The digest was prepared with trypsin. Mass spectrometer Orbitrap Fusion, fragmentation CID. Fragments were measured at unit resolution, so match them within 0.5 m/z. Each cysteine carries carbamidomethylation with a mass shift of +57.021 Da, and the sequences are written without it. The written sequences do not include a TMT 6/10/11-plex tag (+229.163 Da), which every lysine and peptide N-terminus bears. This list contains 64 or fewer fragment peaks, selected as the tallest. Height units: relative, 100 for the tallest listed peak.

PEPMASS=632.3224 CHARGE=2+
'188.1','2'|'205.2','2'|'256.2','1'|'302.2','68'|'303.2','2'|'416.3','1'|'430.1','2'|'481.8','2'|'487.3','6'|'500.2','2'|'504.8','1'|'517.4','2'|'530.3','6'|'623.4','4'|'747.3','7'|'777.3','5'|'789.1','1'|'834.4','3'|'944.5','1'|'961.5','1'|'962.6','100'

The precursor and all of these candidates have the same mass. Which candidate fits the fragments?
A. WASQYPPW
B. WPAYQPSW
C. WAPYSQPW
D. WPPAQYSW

Option C, WAPYSQPW. Matched fragment ions of the b and y series: 6 for A, 4 for B, 10 for C and 2 for D.

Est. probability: 99%
Labelled peaks: 962.6 (b6) | 302.2 (y2) | 747.3 (b4) | 487.3 (b2) | 777.3 (y6) | 623.4 (precursor-18^2) | 834.4 (b5) | 517.4 (y4) | 205.2 (y1)